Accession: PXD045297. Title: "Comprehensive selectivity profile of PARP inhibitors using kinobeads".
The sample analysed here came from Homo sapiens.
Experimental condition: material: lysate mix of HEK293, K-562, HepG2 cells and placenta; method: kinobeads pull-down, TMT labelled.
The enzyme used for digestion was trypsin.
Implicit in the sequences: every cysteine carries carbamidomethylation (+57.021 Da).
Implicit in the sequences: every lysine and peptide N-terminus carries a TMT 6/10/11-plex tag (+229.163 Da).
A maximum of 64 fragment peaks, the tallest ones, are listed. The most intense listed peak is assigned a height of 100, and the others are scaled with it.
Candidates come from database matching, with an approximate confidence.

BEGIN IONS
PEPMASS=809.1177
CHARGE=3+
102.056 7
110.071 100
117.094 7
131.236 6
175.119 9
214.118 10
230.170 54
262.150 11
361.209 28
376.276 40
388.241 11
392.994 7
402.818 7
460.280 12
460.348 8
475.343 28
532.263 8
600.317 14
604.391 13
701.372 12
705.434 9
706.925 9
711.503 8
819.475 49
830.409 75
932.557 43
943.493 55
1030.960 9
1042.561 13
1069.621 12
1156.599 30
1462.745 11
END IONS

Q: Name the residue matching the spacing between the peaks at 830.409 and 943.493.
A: For a gap of 113.084, the match is leucine or isoleucine (L/I), with residue mass 113.084.

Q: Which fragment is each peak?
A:
376.28 → y1
475.34 → y2
604.39 → y3
705.43 → y4
819.48 → y5
932.56 → y6
1069.62 → y7
388.24 → b2
600.32 → b4
701.37 → b5
830.41 → b6
943.49 → b7
1042.56 → b8
1156.60 → b9
214.12 → int. VN
102.06 → imm. E
110.07 → imm. H
230.17 → whole tag

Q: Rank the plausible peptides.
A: SAPDTELVNVTHLNTEVK
Probability: 0.99
Close rivals: nothing close